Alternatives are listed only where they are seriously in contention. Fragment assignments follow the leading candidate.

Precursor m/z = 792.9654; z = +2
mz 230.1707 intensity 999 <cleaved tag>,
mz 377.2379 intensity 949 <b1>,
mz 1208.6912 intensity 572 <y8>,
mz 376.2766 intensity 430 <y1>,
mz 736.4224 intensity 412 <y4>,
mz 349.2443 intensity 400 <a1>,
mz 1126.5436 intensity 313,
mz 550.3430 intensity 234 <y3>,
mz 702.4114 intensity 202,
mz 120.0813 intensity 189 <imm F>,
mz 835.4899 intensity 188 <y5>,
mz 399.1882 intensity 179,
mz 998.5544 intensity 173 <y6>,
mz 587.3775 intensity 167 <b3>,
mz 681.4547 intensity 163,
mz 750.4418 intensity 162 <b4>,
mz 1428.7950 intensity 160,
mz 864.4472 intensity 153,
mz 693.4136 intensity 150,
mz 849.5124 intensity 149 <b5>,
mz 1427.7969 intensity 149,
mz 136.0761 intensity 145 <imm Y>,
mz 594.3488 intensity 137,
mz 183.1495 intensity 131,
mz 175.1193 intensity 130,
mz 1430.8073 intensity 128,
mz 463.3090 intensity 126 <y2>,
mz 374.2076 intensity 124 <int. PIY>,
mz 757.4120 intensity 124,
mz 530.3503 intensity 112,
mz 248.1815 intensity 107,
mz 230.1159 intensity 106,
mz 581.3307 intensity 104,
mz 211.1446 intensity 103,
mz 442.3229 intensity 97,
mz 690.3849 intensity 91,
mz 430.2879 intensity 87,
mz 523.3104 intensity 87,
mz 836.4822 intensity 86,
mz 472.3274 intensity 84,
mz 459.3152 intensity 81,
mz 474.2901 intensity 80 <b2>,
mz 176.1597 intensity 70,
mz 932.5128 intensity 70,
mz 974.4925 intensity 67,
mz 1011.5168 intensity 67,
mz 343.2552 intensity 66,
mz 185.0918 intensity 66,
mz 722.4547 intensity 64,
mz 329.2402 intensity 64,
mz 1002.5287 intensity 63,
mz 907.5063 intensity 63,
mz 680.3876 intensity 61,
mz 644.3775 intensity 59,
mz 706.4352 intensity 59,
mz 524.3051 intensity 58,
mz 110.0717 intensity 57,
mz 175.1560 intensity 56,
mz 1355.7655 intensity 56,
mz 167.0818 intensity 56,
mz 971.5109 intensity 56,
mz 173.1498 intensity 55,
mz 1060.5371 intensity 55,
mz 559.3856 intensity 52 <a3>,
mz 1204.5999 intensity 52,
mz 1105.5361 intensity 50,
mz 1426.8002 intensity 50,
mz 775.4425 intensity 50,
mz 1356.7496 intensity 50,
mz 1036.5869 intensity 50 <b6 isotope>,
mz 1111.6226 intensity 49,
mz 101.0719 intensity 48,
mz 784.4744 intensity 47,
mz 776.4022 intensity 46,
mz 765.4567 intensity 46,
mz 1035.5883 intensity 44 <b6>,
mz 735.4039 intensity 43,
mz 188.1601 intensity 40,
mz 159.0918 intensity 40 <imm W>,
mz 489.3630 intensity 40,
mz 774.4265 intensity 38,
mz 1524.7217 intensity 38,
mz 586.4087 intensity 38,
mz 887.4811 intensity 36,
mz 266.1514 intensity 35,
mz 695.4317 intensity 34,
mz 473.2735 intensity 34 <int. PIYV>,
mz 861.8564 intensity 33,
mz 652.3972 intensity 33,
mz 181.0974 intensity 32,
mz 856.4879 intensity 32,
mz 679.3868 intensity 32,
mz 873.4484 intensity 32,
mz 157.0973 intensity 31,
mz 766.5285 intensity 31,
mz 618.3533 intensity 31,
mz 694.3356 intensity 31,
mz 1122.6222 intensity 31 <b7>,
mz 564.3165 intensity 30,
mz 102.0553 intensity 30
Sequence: [+229.1629]-FPIYVWSSK[+229.1629], secure
Mods: a TMT 6/10/11-plex tag on the N-terminus and a TMT 6/10/11-plex tag on K9 | Precursor error: +2.8 ppm | Explained intensity: 50% | Cleavages seen: 8 of 8 | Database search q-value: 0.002 | Protein match: Endoplasmin (Hsp90b1, Q66HD0) | Protein positions: 277-285 | Observed mass: 1583.916 Da | Order not fixed by the main ion series: none

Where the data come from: The material is from Rattus norvegicus. Experimental condition: material: adenohypophysis; multiplexed conditions: negative control and GnRH (gonadorelin) treated. Enzyme used for proteolysis: trypsin. Instrument: Q Exactive HF; fragmentation: HCD.